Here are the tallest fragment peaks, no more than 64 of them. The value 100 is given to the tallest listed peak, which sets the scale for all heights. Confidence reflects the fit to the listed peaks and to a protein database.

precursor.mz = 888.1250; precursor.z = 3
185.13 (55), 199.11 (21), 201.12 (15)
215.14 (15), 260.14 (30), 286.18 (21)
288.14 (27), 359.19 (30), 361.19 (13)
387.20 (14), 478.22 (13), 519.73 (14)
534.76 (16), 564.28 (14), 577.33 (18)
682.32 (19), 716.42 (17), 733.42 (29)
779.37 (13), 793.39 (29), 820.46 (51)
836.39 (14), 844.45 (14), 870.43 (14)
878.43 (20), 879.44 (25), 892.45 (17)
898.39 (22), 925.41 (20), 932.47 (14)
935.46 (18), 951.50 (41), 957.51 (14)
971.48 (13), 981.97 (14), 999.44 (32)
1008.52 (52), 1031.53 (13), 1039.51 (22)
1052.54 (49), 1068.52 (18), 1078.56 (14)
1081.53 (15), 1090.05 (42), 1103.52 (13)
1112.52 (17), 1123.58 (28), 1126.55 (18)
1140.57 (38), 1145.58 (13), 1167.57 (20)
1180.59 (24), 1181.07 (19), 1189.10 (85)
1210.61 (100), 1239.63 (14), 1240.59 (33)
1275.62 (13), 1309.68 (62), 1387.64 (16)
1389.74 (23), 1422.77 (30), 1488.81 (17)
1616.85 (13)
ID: LATPTYGDLNH(+57.02)LVSATMSGVTTSLR
How sure: more likely than not
Not ruled out: none close
Precursor neutral mass: 2661.353 Da
Annotation:
185.13: b2
199.11: int(TP)
201.12: int(VT)
286.18: b3
359.19: int(VSAT)
577.33: y5
733.42: y7
820.46: y8
932.47: b9
951.50: y9
971.48: y18-NH3²⁺
1008.52: y19²⁺
1052.54: y10
1081.53: y20-NH3²⁺
1090.05: y20²⁺
1123.58: y11
1140.57: y21²⁺
1180.59: y22-NH3²⁺
1189.10: y22²⁺
1210.61: y12
1239.63: y23²⁺
1240.59: b11
1309.68: y13
1422.77: y14
1616.85: y15

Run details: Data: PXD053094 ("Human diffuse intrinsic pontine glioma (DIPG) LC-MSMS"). The origin of the sample is Homo sapiens. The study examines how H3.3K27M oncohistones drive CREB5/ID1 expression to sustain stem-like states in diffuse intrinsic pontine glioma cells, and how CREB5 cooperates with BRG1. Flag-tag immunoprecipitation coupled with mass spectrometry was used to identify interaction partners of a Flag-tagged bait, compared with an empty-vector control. The sample: material: anti-Flag immunoprecipitate from whole-cell lysate; extract: Flag affinity pull-down, SDS-PAGE gel bands. Digestion protease: trypsin. Instrument: Q Exactive HF (fragmentation by HCD).